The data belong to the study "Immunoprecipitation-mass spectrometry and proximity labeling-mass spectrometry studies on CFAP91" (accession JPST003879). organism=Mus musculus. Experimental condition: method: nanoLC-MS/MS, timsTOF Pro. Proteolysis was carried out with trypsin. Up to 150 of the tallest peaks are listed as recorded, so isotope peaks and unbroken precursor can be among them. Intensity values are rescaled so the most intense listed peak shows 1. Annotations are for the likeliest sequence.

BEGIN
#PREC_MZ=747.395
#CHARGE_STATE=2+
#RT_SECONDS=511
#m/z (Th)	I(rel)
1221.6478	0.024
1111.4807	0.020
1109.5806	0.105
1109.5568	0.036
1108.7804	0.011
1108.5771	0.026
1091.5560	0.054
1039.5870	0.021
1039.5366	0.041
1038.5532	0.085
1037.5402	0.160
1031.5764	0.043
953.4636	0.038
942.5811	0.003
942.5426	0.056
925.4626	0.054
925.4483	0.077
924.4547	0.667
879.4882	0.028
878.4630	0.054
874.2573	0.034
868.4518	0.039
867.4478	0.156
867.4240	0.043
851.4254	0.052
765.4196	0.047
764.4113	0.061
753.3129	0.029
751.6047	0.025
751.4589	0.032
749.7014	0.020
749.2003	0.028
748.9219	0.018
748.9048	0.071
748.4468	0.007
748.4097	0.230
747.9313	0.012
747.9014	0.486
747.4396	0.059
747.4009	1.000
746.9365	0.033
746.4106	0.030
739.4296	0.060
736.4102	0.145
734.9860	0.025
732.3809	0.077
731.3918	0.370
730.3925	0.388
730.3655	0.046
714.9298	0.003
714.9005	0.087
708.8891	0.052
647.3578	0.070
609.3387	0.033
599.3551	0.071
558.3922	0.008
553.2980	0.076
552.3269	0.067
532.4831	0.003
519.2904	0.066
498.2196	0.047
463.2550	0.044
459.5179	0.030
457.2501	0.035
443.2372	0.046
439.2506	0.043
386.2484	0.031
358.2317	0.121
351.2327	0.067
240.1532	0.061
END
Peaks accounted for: 730.39 -> y8, 867.45 -> y9 +H, 924.45 -> y10 +G, 1037.54 -> y11 +L, 1108.58 -> y12 +A, 1221.65 -> y13 +I, 764.41 -> b9, 1031.58 -> b12 +PLG, 1091.56 -> y12-NH3, 609.34 -> b8-H2O, 736.41 -> a9, 731.39 -> y8 isotope, 765.42 -> b9 isotope, 868.45 -> y9 isotope, 925.46 -> y10 isotope
Candidate: SGGAIALGHPLGGSGSR
Match probability: 0.90
Theoretical neutral mass: 1492.7746 Da
Bonds covered: 7 of 16
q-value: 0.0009
Source protein: 3-ketoacyl-CoA thiolase, mitochondrial (Acaa2, Q8BWT1)
Position in protein: 344-360
Specificity: one end was not made by the enzyme